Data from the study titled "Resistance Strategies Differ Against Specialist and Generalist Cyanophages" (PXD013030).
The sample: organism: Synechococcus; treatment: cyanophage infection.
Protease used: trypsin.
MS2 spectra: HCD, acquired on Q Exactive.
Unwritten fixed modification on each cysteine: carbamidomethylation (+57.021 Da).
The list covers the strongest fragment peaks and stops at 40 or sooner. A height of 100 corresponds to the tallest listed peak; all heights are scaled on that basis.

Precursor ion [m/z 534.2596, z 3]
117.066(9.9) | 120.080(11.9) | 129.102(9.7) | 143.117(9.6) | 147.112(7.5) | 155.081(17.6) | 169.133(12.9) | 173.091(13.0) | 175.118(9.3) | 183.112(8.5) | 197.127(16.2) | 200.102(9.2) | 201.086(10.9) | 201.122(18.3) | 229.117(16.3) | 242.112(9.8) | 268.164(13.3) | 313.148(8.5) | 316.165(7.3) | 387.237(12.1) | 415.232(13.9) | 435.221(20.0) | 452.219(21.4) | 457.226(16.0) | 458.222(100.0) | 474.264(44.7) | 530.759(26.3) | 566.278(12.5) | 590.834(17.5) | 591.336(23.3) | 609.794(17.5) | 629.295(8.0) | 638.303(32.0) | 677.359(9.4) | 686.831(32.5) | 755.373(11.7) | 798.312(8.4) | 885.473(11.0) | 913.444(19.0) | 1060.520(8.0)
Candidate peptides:
1. LDPGSAFGTGSHPTTR [low, 50%]
2. IDPGSAFGTGSHPTTR [low, 50%]
The sequence fits with Ile and with Leu.
Neutral mass: 1599.757 Da
Assignments, taking the likeliest candidate:
117.066(9.9) [none] | 120.080(11.9) [imm. F] | 129.102(9.7) [none] | 143.117(9.6) [none] | 147.112(7.5) [none] | 155.081(17.6) [PG internal] | 169.133(12.9) [none] | 173.091(13.0) [none] | 175.118(9.3) [y1] | 183.112(8.5) [none] | 197.127(16.2) [none] | 200.102(9.2) [none] | 201.086(10.9) [none] | 201.122(18.3) [a2] | 229.117(16.3) [b2] | 242.112(9.8) [PGS internal] | 268.164(13.3) [none] | 313.148(8.5) [PGSA internal] | 316.165(7.3) [none] | 387.237(12.1) [none] | 415.232(13.9) [none] | 435.221(20.0) [none] | 452.219(21.4) [none] | 457.226(16.0) [y9++] | 458.222(100.0) [y14+++] | 474.264(44.7) [y4] | 530.759(26.3) [y10++] | 566.278(12.5) [y11++] | 590.834(17.5) [none] | 591.336(23.3) [none] | 609.794(17.5) [y12++] | 629.295(8.0) [y13-H2O++] | 638.303(32.0) [y13++] | 677.359(9.4) [none] | 686.831(32.5) [y14++] | 755.373(11.7) [y7] | 798.312(8.4) [none] | 885.473(11.0) [none] | 913.444(19.0) [y9] | 1060.520(8.0) [y10]